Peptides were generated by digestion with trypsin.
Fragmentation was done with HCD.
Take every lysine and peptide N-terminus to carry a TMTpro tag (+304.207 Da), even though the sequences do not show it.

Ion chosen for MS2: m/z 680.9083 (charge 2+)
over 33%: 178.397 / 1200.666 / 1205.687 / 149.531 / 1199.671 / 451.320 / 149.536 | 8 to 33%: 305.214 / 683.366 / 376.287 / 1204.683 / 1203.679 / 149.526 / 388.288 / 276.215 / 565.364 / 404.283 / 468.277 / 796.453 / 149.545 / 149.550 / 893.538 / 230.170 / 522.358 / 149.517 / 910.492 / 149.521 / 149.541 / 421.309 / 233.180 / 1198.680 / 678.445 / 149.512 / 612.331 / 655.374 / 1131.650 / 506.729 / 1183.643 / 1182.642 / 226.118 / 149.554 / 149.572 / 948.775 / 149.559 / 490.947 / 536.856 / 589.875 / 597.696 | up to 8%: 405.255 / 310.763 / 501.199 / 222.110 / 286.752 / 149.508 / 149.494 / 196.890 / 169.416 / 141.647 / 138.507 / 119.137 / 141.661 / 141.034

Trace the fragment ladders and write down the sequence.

Converting the precursor at m/z 680.9083 (2+) to neutral mass gives 1359.802 Da.

The y series is read from the C-terminus and starts from water plus a proton (19.018):
y1 451.320: +432.302 = K(+304.21)
y2 565.364: +114.044 = N
y3 678.445: +113.081 = L/I
y? 893.538: +215.093 = a gap that may be N + T, or Q + S (this step gives no order)
Interval from the last y ion to the full peptide (MH+): 467.27 = Y with the terminal +304.21

b series, read from the N-terminus, starting from a proton (1.007):
b1 468.277: +467.270 = Y with the terminal +304.21
b3 612.331: +144.054 = a gap that may be G + S (this step gives no order)
b4 683.366: +71.035 = A
b5 796.453: +113.087 = L/I
b6 910.492: +114.039 = N
From the last b ion to the whole peptide (MH+, less water): 432.31 = K(+304.21)

Together the steps give Y[144.054]ALNK, with each open stretch written as its mass. L stands for leucine or isoleucine, which have the same mass.

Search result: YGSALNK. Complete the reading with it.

144.054 = GS (calculated 144.053)
Peptide mass: 1359.801 Da (calculated).

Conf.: 95%
Matched peaks: tag ion (305.214), y1 (451.320), b1 (468.277), y2 (565.364), b3 (612.331), a4 (655.374), y3 (678.445), b4 (683.366), b5 (796.453), y6 (893.538), b6 (910.492)